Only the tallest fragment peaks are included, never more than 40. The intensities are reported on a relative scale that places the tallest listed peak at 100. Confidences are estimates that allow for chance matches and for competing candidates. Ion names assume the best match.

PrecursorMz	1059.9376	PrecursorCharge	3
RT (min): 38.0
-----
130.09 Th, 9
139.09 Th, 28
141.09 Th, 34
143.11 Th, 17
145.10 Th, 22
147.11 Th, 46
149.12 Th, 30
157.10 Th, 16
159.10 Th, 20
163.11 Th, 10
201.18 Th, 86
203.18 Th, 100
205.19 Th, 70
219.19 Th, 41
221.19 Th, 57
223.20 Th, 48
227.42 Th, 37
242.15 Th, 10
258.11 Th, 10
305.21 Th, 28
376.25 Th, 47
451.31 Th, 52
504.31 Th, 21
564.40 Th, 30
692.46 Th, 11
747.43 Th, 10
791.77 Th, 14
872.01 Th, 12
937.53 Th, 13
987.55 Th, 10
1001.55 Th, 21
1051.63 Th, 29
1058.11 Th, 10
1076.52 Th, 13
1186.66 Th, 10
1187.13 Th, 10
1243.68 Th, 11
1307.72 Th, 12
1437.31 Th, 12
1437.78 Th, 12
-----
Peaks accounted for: b1 at 376.25, y1 at 451.31, b2 at 504.31, y2 at 564.40, y3 at 692.46, b9^2 at 1001.55, b4 at 1051.63, b10^2 at 1058.11, b12^2 at 1187.13, b13^2 at 1243.68, b14^2 at 1307.72
Possible peptides:
- [+304.2054]-AQK[+304.2054]DEEK[+304.2054]MEIQ[+0.9840]EIQLK[+304.2054] (confidence 0.70)
- [+304.2054]-AQK[+304.2054]DEEK[+304.2054]MEIQEIQLK[+304.2054] with an M+1 precursor (confidence 0.10)
- none of these (confidence 0.20)
Either deamidation, or the instrument picked a heavier isotope.

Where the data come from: The origin of the sample is Capra hircus. Recorded for this sample: strain: Anhui white goat; material: ovary; itraq mix: prepubertal and pubertal ovaries. The peptides come from proteins digested with trypsin. The mass spectrometer was Q Exactive HF.